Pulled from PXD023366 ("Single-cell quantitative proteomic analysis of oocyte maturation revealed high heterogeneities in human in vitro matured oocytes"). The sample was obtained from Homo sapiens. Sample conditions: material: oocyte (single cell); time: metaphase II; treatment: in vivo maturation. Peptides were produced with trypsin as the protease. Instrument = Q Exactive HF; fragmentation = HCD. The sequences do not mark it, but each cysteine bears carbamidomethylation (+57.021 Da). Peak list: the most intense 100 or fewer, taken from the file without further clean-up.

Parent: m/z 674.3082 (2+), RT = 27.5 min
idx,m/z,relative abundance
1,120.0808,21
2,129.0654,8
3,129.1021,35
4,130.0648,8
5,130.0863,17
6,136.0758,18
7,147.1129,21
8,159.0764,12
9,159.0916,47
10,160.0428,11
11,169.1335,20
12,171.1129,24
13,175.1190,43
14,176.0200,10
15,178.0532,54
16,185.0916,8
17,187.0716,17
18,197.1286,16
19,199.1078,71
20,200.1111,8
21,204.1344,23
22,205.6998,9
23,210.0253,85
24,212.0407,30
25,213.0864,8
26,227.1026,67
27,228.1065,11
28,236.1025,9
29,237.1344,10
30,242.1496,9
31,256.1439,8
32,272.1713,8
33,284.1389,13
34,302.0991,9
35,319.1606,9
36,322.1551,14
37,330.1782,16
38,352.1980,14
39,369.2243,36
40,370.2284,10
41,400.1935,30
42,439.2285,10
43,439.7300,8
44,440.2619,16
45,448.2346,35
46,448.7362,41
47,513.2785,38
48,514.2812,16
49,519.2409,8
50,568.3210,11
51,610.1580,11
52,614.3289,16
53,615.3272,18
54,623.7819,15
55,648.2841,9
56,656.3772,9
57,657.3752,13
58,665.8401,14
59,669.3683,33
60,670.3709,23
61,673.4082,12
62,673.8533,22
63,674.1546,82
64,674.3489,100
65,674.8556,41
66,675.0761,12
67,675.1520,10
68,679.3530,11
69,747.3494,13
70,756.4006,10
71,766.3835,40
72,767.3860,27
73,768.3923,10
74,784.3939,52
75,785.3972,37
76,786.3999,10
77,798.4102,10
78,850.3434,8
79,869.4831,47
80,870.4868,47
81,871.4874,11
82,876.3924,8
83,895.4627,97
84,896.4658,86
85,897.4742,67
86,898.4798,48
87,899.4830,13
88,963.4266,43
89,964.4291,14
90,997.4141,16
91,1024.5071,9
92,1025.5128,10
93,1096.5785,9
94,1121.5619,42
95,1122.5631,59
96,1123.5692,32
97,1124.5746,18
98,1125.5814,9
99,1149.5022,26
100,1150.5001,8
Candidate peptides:
1) TPWSEVEEADGK [near certain]
Modifications: none
Calculated mass: 1346.5990 Da
Matched intensity: 16%
Bonds covered: 10 of 11
Source protein: NACHT, LRR and PYD domains-containing protein 7 (NLRP7, Q8WX94)
Species: Homo sapiens
Stretches of unproven order: E8-A9
Peak annotations:
y1-18	129.1021
y1-17	130.0863
y1	147.1129
imm. W	159.0916
a2	171.1129
b2	199.1078
b2 isotope	200.1111
y2	204.1344
y3	319.1606
y5	519.2409
y11^2+	623.7819
y6	648.2841
y7	747.3494
y8	876.3924
y9	963.4266
y9 isotope	964.4291
y10	1149.5022
y10 isotope	1150.5001
Probably mixed in: RQDLPSSLPEPETQAPPR, charge 3, m/z 673.35; its peaks: y1 175.1190, y2 272.1713, y3 369.2243, b3 400.1935, y4 440.2619, b4 513.2785, y5 568.3210, y6 669.3683, b7 784.3939, y7 798.4102, y8 895.4627, b8 897.4742, y9 1024.5071, y10 1121.5619, b10 1123.5692